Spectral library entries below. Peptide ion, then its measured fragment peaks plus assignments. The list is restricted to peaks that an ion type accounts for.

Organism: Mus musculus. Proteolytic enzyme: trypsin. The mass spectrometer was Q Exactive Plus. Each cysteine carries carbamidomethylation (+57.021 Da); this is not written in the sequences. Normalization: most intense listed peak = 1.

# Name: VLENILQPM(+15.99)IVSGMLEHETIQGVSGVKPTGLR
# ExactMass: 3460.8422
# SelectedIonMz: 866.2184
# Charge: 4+
# Mass;intensity;Annotation
242.15;0.39;int LQ
243.13;0.17;int LE
244.09;0.56;int EN
245.10;0.63;int PM(+15.99)
327.20;0.14;int KPT
339.17;0.29;int LEN-H2O
341.22;0.32;int NIL
342.20;0.22;b3
357.18;0.95;int LEN
439.22;0.24;b4-NH3
456.24;0.68;b4
457.78;0.14;y9++
470.26;0.52;int LENI
541.33;0.42;a5
543.32;0.87;y5
552.30;0.40;b5-NH3
569.33;0.77;b5
665.39;0.19;b6-NH3
671.42;0.44;y6
682.41;0.27;b6
793.45;0.13;b7-NH3
810.48;0.21;b7
827.51;0.37;y8
839.97;0.24;y16++
884.80;1.00;y25+++
904.49;0.15;y17++
914.54;0.88;y9
961.02;0.16;y18++
1055.06;0.25;y20++
1070.63;0.66;y11
1098.58;0.77;y21++
1148.11;0.47;y22++
1198.69;0.53;y12
1204.65;0.31;y23++
1294.70;0.52;y25-CH4SO++
1311.78;0.16;y13
1326.70;0.85;y25++
1412.82;0.27;y14
1541.86;0.17;y15
1678.94;0.15;y16
Certainty: 98%

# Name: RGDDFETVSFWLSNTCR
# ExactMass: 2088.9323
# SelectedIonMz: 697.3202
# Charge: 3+
# Mass;intensity;Annotation
159.09;0.82;Imm-W
173.13;0.04;int TV-CO
175.12;0.21;y1
187.11;0.03;int VS
201.12;0.10;int TV
216.10;0.03;int NT
329.16;0.03;b3
334.15;0.07;int FW
335.15;0.09;y2
421.19;0.03;int SFW
436.20;0.15;y3
444.18;0.14;b4
550.24;0.21;y4
591.25;0.12;b5
619.26;0.07;y5-H2O
620.25;0.11;y5-NH3
637.27;1.00;y5
692.30;0.03;a6
720.29;0.38;b6
733.33;0.04;y6-NH3
750.35;0.64;y6
803.33;0.22;b7-H2O
821.34;0.29;b7
892.42;0.15;a8
920.41;0.17;b8
936.43;0.51;y7
989.43;0.36;b9-H2O
1007.44;0.22;b9
1083.50;0.13;y8
1126.52;0.24;a10
1154.51;0.57;b10
1170.53;0.22;y9
1312.59;0.08;a11
1340.57;0.08;b11
Certainty: 99%

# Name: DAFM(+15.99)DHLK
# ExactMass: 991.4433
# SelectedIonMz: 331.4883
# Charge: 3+
# Mass;intensity;Annotation
74.06;0.13;y1++
84.08;0.56;Imm-K-NH3
86.10;1.00;Imm-L/I
88.04;0.23;a1
104.05;0.14;Imm-M
110.07;0.29;Imm-H
120.08;0.73;Imm-F
129.10;0.79;y1-H2O
130.09;0.36;y1-NH3
147.11;0.88;y1
159.08;0.40;a2
187.07;0.06;b2
260.20;0.12;y2
512.29;0.06;y4
595.32;0.09;y5-CH4SO
659.31;0.08;y5
Certainty: 98%

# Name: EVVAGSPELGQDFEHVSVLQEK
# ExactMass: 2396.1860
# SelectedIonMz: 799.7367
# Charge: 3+
# Mass;intensity;Annotation
171.11;0.16;int VA
199.11;0.10;int PE-CO
201.12;1.00;a2
211.11;0.19;b2-H2O
216.10;0.06;int AGS
227.10;0.37;int PE
228.13;0.09;int VAG
229.12;0.91;b2
242.15;0.05;int LQ
258.15;0.10;y2-H2O
276.16;0.14;y2
277.12;0.05;int FE
310.18;0.50;b3-H2O
314.13;0.05;int SPE
315.17;0.09;int VAGS
328.19;0.24;b3
340.19;0.17;int PEL
381.21;0.21;b4-H2O
386.20;0.12;y3-H2O
387.19;0.10;y3-NH3
404.21;0.15;y3
438.24;0.06;b5-H2O
517.30;0.29;y4
525.27;0.12;b6-H2O
616.37;0.09;y5
640.30;0.12;int PELGQD
703.40;0.41;y6
758.37;0.21;y13++
802.46;0.13;y7
814.92;0.11;y14++
815.42;0.18;y14++ 13C
927.96;0.50;y16++
999.99;0.16;y18++
1068.57;0.11;y9
1215.63;0.15;y10
1330.65;0.21;y11
1515.75;0.36;y13
1628.83;0.10;y14
Certainty: 99%